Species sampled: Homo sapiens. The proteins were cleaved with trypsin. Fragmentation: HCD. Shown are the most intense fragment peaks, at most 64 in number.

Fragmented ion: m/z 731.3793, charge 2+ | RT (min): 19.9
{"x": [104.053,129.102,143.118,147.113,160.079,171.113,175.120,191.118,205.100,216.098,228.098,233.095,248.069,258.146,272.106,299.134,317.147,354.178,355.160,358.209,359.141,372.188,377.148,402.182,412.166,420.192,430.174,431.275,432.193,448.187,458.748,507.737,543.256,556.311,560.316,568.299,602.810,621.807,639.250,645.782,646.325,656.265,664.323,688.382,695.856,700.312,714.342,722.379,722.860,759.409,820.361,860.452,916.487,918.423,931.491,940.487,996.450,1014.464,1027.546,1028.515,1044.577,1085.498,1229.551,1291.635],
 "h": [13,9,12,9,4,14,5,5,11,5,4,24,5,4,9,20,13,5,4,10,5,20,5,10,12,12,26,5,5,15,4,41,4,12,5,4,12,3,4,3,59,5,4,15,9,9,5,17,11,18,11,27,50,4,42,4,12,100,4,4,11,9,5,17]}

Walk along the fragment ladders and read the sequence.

Precursor m/z 731.3793 at 2+ works out to 1460.744 Da neutral mass.

y-ion series, C-terminus onward, starting at 19.018 (water plus a proton):
y1 147.113: +128.095 = K
y ion 431.275: +284.162 = possibly Q + R (order not shown)
y ion 560.316: +129.041 = E
y ion 688.382: +128.066 = Q
y ion 759.409: +71.027 = A
y ion 860.452: +101.043 = T
y ion 931.491: +71.039 = A
y ion 1044.577: +113.086 = L/I
y ion 1291.635: +247.058 = possibly C(+57.02) + S (order not shown)
Interval from the last y ion to the full peptide (MH+): 170.12 = possibly A + V, or G + L/I (order not shown)

b series, N-terminal end first, starting from the mass of a proton (1.007):
b2 171.113: +170.106 = possibly A + V, or G + L/I (order not shown)
b3 258.146: +87.033 = S

Given the precursor mass, the b ion at 258.146 and the y ion at 1044.577 break bonds that are 160.04 apart: C(+57.02)

These steps get as far as [gap 170.106]SC[Carbamidomethyl]LATAQE[gap 284.162]K, leaving the gaps open. Each L may be isoleucine.

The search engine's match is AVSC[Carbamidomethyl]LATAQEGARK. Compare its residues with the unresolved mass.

The gap of 170.106 is AV, calculated 170.106.
The gap of 284.162 is GAR, calculated 284.160.
Peptide mass: 1460.741 Da (calculated).

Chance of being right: 0.99
Ion assignments:
129.102	y1-H2O
143.118	a2
147.113	y1
171.113	b2
248.069	int. SC[Carbamidomethyl]
258.146	b3
372.188	int. ATAQ
431.275	y4
432.193	int. SC[Carbamidomethyl]LA
560.316	y5
602.810	y11 2+
646.325	y12 2+
688.382	y6
695.856	y13 2+
722.379	parent-H2O 2+
722.860	parent-NH3 2+
759.409	y7
860.452	y8
931.491	y9
1014.464	b10-NH3
1027.546	y10-NH3
1044.577	y10
1291.635	y12